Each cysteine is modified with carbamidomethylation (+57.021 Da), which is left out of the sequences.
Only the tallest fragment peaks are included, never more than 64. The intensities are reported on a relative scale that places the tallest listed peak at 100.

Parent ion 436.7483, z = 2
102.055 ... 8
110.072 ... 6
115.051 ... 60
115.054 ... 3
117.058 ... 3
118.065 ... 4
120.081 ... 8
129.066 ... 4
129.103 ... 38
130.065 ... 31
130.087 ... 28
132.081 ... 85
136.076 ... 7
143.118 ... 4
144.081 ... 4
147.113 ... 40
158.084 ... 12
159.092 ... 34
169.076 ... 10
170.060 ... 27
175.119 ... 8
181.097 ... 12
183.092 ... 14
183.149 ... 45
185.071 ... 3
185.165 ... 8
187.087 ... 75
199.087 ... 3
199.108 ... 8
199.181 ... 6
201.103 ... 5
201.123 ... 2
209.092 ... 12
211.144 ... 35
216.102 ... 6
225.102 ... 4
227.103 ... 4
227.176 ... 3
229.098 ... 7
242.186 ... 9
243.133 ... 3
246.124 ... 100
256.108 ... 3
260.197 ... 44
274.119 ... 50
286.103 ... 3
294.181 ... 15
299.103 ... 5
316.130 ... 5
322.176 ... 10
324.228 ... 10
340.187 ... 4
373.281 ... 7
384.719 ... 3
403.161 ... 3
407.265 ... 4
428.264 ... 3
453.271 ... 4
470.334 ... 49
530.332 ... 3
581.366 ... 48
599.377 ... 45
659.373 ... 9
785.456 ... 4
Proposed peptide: SWEPILK (99%)
PTMs: none; Elemental formula: C42H65N9O11; Mass error: +1.9 ppm; Backbone bonds with an ion: 6 of 6; Protein match: Bm4292 (Bm4292, A0A0K0JE06); Position in protein: 195-201; Species: Brugia malayi
Fragment annotation: [(102.055, "immonium E"), (129.103, "y1-H2O"), (130.087, "y1-NH3"), (147.113, "y1"), (159.092, "immonium W"), (183.149, "int PI-CO"), (199.108, "int EP-CO"), (199.181, "int IL-CO"), (209.092, "int EP-H2O"), (211.144, "int PI"), (227.103, "int EP"), (227.176, "int IL"), (242.186, "y2-H2O"), (246.124, "a2"), (256.108, "b2-H2O"), (260.197, "y2"), (274.119, "b2"), (316.130, "int WE"), (322.176, "int EPI-H2O"), (324.228, "int PIL"), (340.187, "int EPI"), (373.281, "y3"), (384.719, "y6-NH3++"), (403.161, "b3"), (453.271, "int EPIL"), (470.334, "y4"), (581.366, "y5-H2O"), (599.377, "y5"), (785.456, "y6")]

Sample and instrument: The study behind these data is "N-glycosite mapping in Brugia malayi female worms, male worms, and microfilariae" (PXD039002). Sample source (organism): Brugia malayi. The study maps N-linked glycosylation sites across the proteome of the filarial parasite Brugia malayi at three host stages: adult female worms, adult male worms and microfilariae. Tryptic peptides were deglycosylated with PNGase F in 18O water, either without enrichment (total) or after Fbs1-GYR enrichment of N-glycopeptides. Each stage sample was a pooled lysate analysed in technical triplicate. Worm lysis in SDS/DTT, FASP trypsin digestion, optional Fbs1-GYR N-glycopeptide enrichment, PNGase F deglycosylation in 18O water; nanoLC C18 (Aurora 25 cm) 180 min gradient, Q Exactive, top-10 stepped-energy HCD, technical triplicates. Sample conditions: material: microfilariae; time: microfilariae; treatment: PNGase F deglycosylation in 18O water; extract: total tryptic peptides (no enrichment). The digesting enzyme was trypsin. Recorded with HCD fragmentation (instrument: Q Exactive).